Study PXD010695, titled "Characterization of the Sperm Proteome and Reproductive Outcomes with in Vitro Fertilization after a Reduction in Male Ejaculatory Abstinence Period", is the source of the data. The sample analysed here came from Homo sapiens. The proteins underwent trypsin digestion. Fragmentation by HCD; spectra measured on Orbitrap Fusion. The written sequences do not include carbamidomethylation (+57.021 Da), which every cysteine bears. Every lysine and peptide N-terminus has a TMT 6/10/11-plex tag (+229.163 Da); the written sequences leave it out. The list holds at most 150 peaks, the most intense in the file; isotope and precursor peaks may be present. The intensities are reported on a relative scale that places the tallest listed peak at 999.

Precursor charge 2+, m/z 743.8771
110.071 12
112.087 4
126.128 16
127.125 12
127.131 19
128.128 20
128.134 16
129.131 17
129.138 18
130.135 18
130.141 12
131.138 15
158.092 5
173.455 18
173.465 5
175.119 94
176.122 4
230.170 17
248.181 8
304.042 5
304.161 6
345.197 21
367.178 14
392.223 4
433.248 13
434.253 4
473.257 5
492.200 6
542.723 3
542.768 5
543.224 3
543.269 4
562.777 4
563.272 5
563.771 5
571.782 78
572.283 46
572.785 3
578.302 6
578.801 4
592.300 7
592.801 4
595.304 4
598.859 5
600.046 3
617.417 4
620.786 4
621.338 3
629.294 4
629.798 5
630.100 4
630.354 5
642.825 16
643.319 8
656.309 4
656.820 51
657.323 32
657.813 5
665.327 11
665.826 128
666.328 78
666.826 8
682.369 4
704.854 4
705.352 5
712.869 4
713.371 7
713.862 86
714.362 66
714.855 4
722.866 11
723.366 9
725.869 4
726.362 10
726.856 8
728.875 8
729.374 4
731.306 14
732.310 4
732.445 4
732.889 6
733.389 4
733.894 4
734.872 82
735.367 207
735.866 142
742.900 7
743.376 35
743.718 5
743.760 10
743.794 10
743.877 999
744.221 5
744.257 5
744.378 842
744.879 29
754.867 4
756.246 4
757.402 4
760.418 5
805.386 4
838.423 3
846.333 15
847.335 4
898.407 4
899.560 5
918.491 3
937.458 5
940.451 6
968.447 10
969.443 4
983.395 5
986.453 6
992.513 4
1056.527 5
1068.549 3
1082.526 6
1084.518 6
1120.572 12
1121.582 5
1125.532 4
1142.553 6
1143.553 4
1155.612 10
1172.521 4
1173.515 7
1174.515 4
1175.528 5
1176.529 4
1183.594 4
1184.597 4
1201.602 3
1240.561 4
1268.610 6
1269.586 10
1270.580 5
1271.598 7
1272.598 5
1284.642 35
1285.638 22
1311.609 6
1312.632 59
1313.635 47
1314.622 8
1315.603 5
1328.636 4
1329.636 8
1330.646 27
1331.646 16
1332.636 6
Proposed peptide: not identified